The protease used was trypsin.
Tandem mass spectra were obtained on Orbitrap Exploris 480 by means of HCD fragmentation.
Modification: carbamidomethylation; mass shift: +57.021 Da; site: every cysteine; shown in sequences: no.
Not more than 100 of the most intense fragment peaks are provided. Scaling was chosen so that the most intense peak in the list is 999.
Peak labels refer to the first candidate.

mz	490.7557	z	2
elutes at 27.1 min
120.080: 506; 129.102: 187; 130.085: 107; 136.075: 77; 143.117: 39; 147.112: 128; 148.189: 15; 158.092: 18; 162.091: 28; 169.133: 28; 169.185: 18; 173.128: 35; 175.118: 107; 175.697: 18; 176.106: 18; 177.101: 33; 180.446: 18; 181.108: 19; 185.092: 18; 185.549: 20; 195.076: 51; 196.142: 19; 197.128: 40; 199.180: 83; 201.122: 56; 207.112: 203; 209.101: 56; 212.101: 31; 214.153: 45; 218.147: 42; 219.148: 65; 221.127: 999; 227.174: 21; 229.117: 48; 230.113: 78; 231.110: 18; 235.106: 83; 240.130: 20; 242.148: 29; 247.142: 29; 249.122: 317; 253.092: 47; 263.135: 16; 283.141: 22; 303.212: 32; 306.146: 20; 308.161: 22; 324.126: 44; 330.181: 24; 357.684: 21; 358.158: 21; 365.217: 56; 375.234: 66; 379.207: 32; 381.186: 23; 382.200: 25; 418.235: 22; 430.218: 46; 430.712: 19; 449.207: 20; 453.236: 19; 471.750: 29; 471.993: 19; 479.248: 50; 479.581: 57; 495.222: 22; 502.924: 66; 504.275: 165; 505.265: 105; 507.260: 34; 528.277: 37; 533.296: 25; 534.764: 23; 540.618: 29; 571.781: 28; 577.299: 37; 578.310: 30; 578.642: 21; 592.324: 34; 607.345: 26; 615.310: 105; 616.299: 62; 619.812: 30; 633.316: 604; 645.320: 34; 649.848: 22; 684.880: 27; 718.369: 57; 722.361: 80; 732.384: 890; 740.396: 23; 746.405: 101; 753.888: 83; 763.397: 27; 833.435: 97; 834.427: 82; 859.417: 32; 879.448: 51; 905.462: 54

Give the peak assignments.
{"y1": 175.118, "y3": 375.234, "y4": 504.275, "y5": 633.316, "y6": 732.384, "y7": 879.448, "b2": 249.122, "y1-NH3": 158.092, "y5-H2O": 615.310, "y5-H2O^2": 308.161, "b2-H2O": 231.110, "b3-H2O": 330.181, "a2": 221.127, "int(SI-CO)": 173.128, "int(SI)": 201.122, "int(FV-CO)": 219.148, "int(VE)": 229.117, "int(FV)": 247.142, "int(VEE)": 358.158, "immonium F": 120.080}

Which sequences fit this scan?
TFVEESIR, 99%